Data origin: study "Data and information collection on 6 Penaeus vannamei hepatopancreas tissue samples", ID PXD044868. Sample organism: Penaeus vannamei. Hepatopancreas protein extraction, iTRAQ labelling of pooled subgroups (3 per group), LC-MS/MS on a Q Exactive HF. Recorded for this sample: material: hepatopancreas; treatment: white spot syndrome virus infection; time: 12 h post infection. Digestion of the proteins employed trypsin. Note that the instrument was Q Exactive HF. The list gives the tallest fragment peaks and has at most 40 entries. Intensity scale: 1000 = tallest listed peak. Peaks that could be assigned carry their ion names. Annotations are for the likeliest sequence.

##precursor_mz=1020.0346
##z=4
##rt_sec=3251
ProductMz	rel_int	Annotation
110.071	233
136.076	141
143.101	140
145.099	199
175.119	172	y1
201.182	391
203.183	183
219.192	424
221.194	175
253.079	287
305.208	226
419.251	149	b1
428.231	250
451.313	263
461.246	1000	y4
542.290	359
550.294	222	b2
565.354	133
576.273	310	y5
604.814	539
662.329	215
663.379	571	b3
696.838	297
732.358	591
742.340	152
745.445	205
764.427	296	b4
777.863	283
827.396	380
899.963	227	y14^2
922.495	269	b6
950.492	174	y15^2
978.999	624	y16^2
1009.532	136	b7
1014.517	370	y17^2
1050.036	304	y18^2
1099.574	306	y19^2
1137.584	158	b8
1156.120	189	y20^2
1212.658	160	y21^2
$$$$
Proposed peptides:
1) (itraq8)-NMITGTSQADC(cam)AVLIVAAGTGEFEAGISK(itraq8)N(deam)GQTR (90%)
Formula: C158[13C]14H286N48[15N]2O59S2 | Monoisotopic mass: 4076.0768 Da | Precursor mass error: +8.0 ppm | Explained intensity: 48% | Cleavages seen: 18 of 33 | Measured neutral mass: 4076.109 Da